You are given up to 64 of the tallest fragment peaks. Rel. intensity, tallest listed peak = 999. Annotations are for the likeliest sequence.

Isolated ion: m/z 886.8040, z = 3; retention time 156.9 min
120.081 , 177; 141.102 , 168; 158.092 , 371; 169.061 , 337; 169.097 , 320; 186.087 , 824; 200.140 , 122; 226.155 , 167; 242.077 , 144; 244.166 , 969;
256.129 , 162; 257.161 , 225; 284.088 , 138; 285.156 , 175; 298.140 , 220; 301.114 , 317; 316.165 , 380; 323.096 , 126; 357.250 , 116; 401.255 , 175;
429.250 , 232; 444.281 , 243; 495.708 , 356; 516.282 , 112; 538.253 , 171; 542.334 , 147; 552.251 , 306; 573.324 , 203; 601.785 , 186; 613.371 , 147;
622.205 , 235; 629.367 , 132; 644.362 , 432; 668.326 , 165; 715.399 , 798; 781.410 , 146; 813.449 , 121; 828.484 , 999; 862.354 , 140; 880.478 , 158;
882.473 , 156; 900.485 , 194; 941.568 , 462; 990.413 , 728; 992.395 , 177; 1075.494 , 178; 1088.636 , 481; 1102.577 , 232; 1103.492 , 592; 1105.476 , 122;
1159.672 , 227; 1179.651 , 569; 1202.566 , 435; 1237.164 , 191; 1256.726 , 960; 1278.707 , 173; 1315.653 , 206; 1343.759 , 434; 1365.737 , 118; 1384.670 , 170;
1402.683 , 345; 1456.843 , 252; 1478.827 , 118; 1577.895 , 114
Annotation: 244.166 y2 +PK | 357.250 y3 +L | 444.281 y4 +S | 573.324 y5 +E | 644.362 y6 +A | 715.399 y7 +A | 828.484 y8 +L | 941.568 y9 +I | 1088.636 y10 +F | 1159.672 y11 +A | 1256.726 y12 +P | 1343.759 y13 +S | 1456.843 y14 +L | 1179.651 y22++ | 1237.164 y23++ +D | 186.087 b2 +NA | 301.114 b3 +D | 862.354 b8 | 990.413 b9 +Q | 1103.492 b10 +I | 1202.566 b11 +V | 1315.653 b12 +L | 1402.683 b13 +S | 226.155 y2-H2O | 169.061 b2-NH3 | 284.088 b3-NH3 | 1384.670 b13-H2O | 158.092 a2 | 141.102 internal PA-CO | 169.097 internal PA | 256.129 internal SPA | 298.140 internal PAE | 316.165 internal PAF | 429.250 internal PAFI | 542.334 internal PAFIL | 613.371 internal PAFILA | 120.081 immonium F
Sequence: NADPAELEQIVLSPAFILAAESLPK with a sodium ion in place of a proton (+21.982 Da); the site is not settled (good)
From protein: Collagen alpha-3(VI) chain (COL6A3, P12111)
Position in protein: 977-1001
Protein's organism: Homo sapiens
Neutral mass: 2657.390 Da

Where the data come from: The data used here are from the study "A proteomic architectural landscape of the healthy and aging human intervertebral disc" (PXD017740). The sample material stems from Homo sapiens. Conditions of this sample: material: intervertebral disc; extract: 4M guanidine hydrochloride extract, tryptic peptides; fraction: high pH reversed-phase fraction 2. Digestion enzyme: trypsin. Mass spectrometer Orbitrap Fusion Lumos, fragmentation HCD.